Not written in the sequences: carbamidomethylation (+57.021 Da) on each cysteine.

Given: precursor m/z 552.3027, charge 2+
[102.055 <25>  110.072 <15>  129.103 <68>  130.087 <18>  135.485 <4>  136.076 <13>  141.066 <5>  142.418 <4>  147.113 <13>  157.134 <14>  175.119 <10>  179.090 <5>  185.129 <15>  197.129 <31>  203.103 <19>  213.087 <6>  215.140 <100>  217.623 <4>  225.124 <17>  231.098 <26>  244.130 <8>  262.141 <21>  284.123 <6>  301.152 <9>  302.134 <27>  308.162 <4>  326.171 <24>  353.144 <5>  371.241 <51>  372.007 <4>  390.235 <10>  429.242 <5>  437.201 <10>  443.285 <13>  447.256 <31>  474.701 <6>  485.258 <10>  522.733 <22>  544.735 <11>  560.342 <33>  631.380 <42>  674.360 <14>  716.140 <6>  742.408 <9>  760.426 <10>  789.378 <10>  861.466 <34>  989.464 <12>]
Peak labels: y1 +K (147.113) | y2 +D (262.141) | y3 +K (390.235) | y4 +G (447.256) | y5 +I (560.342) | y6 +A (631.380) | y7 +E (760.426) | y8 +T (861.466) | y1-H2O (129.103) | y1-NH3 (130.087) | y2-H2O (244.130) | y4-H2O (429.242) | y7-H2O (742.408) | b2-H2O (225.124) | b3-H2O (326.171) | a1 (102.055) | a2 (215.140) | int. AI-CO (157.134) | int. AI (185.129) | int. TE-CO (203.103) | int. TE-H2O (213.087) | int. TE (231.098) | int. TEA-H2O (284.123) | int. GKD (301.152) | int. TEA (302.134)
Likeliest peptide: ELTEAIGKDK
Est. probability: 99%
Modified residues: none; Formula: C47H82N12O18; Precursor error: +3.5 ppm; Bond coverage: 8 of 9; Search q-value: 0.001; Protein: ABC transporter substrate-binding protein (FUT82_09415, A0A0B7GXI0); Precursor neutral mass: 1102.591 Da

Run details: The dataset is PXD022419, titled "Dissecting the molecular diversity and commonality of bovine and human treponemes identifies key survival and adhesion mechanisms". Digest: trypsin. Tandem mass spectra were obtained on Q Exactive.